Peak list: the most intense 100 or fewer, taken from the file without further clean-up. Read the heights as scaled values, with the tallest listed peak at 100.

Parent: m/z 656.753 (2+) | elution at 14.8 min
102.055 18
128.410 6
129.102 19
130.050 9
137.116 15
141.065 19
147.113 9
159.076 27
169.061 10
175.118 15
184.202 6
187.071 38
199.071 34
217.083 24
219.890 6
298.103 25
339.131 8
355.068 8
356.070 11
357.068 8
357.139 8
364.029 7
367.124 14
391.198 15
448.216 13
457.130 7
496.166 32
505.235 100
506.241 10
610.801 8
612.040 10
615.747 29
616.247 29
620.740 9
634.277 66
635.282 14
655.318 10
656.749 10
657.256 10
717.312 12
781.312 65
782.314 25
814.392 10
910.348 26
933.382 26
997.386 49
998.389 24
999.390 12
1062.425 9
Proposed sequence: EGESEM(+15.99)EGGSER
ID confidence: 99%
Mods: oxidation on M6
Molecular formula: C48H77N15O26S
Backbone bonds with an ion: 8 of 11
Species: Homo sapiens
Residues the ladder does not order: E1-G2, G9-E11
Marked peaks:
175.12,y1
448.22,y4
505.24,y5
634.28,y6
781.31,y7
910.35,y8
997.39,y9
187.07,b2
717.31,y7-64
933.38,y9-64
1062.43,y10-64
169.06,b2-18
298.10,b3-18
102.06,a1
159.08,a2
656.75,precursor^2
199.07,int ES-18
217.08,int ES
506.24,y5 isotope
635.28,y6 isotope
657.26,precursor^2 isotope
782.31,y7 isotope
998.39,y9 isotope
999.39,y9 2nd isotope

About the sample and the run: The sample was prepared from Homo sapiens. Proteome characterization of gland-confined prostate tumors and adjacent non-malignant prostate tissue from formalin-fixed paraffin-embedded radical prostatectomy specimens. Each tissue extract was quantified against a super-SILAC spike-in standard and fractionated by strong anion exchange into six fractions. This part of the dataset holds six tissue samples. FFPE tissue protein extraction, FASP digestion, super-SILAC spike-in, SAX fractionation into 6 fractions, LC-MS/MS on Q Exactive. Conditions of this sample: material: FFPE prostate tissue; extract: whole cell protein extract; method: super-SILAC spike-in, SAX fractionation, Q Exactive. Proteolysis was carried out with trypsin. The fragments were produced by HCD.